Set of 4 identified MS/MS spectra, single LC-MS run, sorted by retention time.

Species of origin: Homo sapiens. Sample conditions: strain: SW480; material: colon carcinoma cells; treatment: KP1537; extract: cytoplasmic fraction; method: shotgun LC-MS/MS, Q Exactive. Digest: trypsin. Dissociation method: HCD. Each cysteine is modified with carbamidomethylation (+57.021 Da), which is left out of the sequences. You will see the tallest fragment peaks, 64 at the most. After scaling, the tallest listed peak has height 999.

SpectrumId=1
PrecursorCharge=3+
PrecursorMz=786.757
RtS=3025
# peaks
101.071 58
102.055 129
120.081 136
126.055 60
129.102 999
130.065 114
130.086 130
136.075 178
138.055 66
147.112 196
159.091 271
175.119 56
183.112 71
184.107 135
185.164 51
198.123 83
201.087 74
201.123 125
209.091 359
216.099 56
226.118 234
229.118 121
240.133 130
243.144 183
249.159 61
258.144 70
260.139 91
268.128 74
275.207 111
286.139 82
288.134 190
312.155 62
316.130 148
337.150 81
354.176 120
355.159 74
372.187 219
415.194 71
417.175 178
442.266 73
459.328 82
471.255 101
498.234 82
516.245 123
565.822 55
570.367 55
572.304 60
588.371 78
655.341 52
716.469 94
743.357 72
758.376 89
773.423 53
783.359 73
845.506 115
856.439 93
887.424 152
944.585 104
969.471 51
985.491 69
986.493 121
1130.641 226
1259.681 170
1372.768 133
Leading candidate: NKEVTWEVLEGEVEKEALKK
P(correct): 99%
Intensity explained: 72% | Organism: Homo sapiens
Peaks accounted for: 129.102 [y1-H2O], 159.091 [immonium W], 226.118 [b2-NH3], 1130.641 [y10], 372.187 [b3], 147.112 [y1], 288.134 [int TW], 243.144 [b2], 417.175 [int TWE], 1259.681 [y11], 887.424 [b7], 316.130 [int WE], 1372.768 [y12], 130.086 [y1-NH3], 240.133 [int KE-H2O], 102.055 [immonium E], 201.123 [int VT], 516.245 [int EVTW], 229.118 [int EV], 986.493 [b8], 354.176 [b3-H2O], 845.506 [y7], 275.207 [y2], 471.255 [b4], 716.469 [y6], 260.139 [int TW-CO], 758.376 [b6], 459.328 [y4], 286.139 [int GEV], 588.371 [y5], 268.128 [int GEV-H2O], 355.159 [b3-NH3], 201.087 [int EA], 442.266 [int KEAL], 183.112 [int VT-H2O], 415.194 [int WEV], 258.144 [int KE], 572.304 [b5], 565.822 [y10++], 969.471 [b8-NH3]

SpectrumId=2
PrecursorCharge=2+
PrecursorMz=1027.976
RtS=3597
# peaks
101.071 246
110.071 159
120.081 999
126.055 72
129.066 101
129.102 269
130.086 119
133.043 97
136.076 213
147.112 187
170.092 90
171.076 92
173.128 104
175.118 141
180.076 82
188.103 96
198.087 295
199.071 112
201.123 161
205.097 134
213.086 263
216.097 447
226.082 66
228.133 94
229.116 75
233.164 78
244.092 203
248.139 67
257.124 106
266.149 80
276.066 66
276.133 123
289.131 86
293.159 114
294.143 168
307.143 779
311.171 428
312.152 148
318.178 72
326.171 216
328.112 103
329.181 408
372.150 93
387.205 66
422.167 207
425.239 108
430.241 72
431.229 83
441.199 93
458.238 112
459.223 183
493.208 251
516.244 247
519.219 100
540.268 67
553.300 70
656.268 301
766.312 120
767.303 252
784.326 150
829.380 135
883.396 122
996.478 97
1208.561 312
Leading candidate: QSLFGAQDPDLVQYADCK
P(correct): 99%
Intensity explained: 86% | Organism: Homo sapiens
Peaks accounted for: 120.081 [immonium F], 307.143 [y2], 216.097 [b2], 311.171 [b3-H2O], 329.181 [b3], 1208.561 [y10], 656.268 [y5], 198.087 [b2-H2O], 129.102 [y1-H2O], 213.086 [int DP], 767.303 [y6-NH3], 493.208 [y4], 516.244 [b5-NH3], 101.071 [a1], 326.171 [int PDL], 136.076 [immonium Y], 422.167 [y3], 244.092 [int QD], 147.112 [y1], 459.223 [b4-NH3], 201.123 [int SL], 784.326 [y6], 312.152 [b3-NH3], 829.380 [b8-H2O], 205.097 [int FG], 276.133 [int FGA], 883.396 [y7], 766.312 [y6-H2O], 130.086 [y1-NH3], 458.238 [b4-H2O], 199.071 [b2-NH3], 425.239 [int PDLV], 257.124 [int GAQ], 173.128 [int SL-CO], 328.112 [int DPD], 129.066 [int GA], 133.043 [immonium C(cam)], 996.478 [y8], 188.103 [a2], 228.133 [int VQ], 441.199 [int DPDL], 372.150 [int GAQD], 289.131 [y2-H2O], 229.116 [int DL], 318.178 [int LFG], 553.300 [int PDLVQ], 276.066 [int DC]

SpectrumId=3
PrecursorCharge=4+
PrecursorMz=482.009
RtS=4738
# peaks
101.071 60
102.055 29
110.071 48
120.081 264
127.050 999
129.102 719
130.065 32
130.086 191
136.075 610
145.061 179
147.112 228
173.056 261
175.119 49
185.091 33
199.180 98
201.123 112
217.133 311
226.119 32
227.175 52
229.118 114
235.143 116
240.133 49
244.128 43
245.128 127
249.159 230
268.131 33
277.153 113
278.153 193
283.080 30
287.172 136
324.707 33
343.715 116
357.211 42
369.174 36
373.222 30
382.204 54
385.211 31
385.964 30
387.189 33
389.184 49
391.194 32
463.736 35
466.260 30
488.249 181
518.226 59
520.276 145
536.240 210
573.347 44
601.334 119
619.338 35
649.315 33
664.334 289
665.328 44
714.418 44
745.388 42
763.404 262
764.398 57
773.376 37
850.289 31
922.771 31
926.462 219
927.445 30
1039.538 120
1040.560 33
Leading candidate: GDPFKDIILYVKEEMK
P(correct): 99%
Intensity explained: 73% | Organism: Homo sapiens
Peaks accounted for: 129.102 [y1-H2O], 136.075 [immonium Y], 217.133 [int PF-CO], 664.334 [y5], 120.081 [immonium F], 763.404 [y6], 173.056 [b2], 249.159 [int LY-CO], 147.112 [y1], 926.462 [y7], 536.240 [y4], 278.153 [y2], 130.086 [y1-NH3], 488.249 [int DPFK], 145.061 [a2], 520.276 [y8++], 245.128 [int PF], 1039.538 [y8], 601.334 [int PFKDI], 229.118 [int DI], 277.153 [int LY], 201.123 [int DI-CO], 199.180 [int II-CO], 518.226 [y4-H2O], 382.204 [y6++], 227.175 [int II], 389.184 [y3-H2O], 714.418 [int PFKDII], 244.128 [int KD], 745.388 [y6-H2O], 357.211 [int KDI], 773.376 [b7], 463.736 [y7++], 387.189 [b7++], 391.194 [int FKD], 373.222 [int PFK], 102.055 [immonium E]

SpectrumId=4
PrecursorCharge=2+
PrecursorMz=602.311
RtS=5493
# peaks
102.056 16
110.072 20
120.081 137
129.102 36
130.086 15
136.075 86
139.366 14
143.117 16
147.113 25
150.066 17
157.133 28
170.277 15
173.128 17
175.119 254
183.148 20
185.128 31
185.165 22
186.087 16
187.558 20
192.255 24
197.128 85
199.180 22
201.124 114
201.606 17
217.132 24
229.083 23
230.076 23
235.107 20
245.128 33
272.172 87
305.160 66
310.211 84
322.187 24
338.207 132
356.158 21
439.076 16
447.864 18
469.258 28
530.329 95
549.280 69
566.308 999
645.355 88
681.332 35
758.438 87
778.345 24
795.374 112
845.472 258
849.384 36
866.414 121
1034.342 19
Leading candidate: (pyro)-QLLANDPFFR
P(correct): 99%
Intensity explained: 65% | Organism: Homo sapiens
Peaks accounted for: 566.308 [y4], 175.119 [y1], 120.081 [immonium F], 338.207 [b3], 866.414 [y7], 795.374 [y6], 197.128 [a2], 310.211 [a3], 549.280 [y4-NH3], 305.160 [y2-NH3], 849.384 [y7-NH3], 681.332 [y5], 245.128 [int PF], 185.128 [int LA], 157.133 [int LA-CO], 469.258 [y3], 322.187 [y2], 217.132 [int PF-CO], 778.345 [y6-NH3], 230.076 [int ND], 186.087 [int AN]